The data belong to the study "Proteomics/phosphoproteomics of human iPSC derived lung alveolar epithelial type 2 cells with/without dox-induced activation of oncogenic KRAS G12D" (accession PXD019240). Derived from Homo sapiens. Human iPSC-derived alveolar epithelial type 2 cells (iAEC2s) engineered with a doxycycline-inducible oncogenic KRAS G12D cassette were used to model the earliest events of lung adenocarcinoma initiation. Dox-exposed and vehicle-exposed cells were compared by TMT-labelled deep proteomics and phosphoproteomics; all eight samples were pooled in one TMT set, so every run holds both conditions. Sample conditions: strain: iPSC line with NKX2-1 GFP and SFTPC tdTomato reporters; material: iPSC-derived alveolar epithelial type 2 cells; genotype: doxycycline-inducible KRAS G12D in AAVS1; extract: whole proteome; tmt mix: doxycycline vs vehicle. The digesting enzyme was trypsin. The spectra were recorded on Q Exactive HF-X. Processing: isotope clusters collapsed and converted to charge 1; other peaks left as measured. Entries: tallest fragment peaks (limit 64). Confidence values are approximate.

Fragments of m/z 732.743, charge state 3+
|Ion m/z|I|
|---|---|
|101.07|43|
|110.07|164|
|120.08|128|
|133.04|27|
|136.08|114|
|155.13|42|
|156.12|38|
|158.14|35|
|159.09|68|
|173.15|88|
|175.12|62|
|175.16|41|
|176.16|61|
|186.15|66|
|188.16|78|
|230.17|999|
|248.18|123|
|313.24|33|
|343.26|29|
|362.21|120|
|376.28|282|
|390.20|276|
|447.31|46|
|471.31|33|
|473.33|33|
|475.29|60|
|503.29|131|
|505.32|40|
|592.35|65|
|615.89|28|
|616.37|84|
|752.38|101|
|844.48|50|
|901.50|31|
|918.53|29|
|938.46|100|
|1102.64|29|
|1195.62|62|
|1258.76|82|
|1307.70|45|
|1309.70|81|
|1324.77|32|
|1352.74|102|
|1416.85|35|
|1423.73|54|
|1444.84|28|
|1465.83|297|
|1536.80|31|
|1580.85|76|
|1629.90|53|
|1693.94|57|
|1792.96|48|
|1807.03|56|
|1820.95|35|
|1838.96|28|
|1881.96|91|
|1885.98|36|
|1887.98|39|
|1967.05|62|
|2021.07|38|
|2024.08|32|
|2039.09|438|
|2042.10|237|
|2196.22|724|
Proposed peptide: (tmt)-C(cam)LIDLGK(tmt)WC(cam)SEK(tmt)
Probability: 0.99
Other possibilities: none found
Backbone bonds with an ion: 11 of 11; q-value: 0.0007; From protein: Golgi apparatus protein 1 (GLG1, Q92896); Observed mass: 2195.207 Da; Residues whose order the peaks leave open: none
Peaks accounted for: y1+ at 376.28; y2+ at 505.32; y3+ at 592.35; y4+ at 752.38; y5+ at 938.46; y7+ at 1352.74; y8+ at 1465.83; y9+ at 1580.85; y10+ at 1693.94; y11+ at 1807.03; b1+ at 390.20; b2+ at 503.29; b3+ at 616.37; b5+ at 844.48; b6+ at 901.50; b7+ at 1258.76; b8+ at 1444.84; b11+ at 1820.95; a1+ at 362.21; a2+ at 475.29; a8+ at 1416.85; a11+ at 1792.96; precursor+ at 2196.22; C(cam) immonium at 133.04; W immonium at 159.09; cleaved tag at 230.17